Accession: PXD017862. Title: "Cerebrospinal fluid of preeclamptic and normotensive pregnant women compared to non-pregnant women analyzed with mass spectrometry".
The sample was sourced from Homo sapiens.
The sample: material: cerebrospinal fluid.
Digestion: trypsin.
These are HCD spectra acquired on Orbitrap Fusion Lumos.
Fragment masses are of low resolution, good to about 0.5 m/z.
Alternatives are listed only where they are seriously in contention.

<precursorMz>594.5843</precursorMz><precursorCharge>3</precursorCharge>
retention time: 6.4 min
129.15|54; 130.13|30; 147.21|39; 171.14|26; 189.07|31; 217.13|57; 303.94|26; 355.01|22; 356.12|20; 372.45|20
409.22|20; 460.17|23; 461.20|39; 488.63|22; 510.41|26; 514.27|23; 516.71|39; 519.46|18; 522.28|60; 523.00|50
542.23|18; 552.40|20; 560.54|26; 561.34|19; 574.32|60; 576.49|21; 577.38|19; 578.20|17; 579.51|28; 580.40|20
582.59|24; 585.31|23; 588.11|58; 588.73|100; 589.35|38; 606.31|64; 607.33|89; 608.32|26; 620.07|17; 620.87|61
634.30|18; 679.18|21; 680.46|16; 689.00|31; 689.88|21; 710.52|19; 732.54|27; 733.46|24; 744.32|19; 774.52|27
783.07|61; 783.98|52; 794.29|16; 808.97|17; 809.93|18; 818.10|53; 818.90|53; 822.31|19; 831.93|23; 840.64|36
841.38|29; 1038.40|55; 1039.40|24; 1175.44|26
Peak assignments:
y(1)-H2O	129.15
y(1)	147.21
a(2)	189.07
b(2)	217.13
y(3)	409.22
y(11)+++	460.17
y(4)	510.41
a(5)	514.27
y(13)+++	523.00
b(5)	542.23
y(9)++	552.40
b(10)++	588.11
y(5)	607.33
y(5) iso1	608.32
y(10)++	620.87
b(6)	679.18
y(11)-H2O++	680.46
y(6)	744.32
y(13)-H2O++	774.52
b(7)	794.29
b(14)++	818.10
y(14)-H2O++	831.93
y(14)++	840.64
b(9)	1038.40
b(9) iso1	1039.40
b(10)	1175.44
What it could be:
1. TDTSHHDQ(+0.98)DHPTFN(+0.98)K (probable, 95%)
Chemical formula: C74H104N22O30; Precursor mass error: +1.2 ppm; Explained intensity: 43%; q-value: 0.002; Protein match: Alpha-1-antitrypsin (SERPINA1, P01009); Measured neutral mass: 1780.731 Da; Order not shown by the fragments: T3-S4, Q8-D9, F13-N14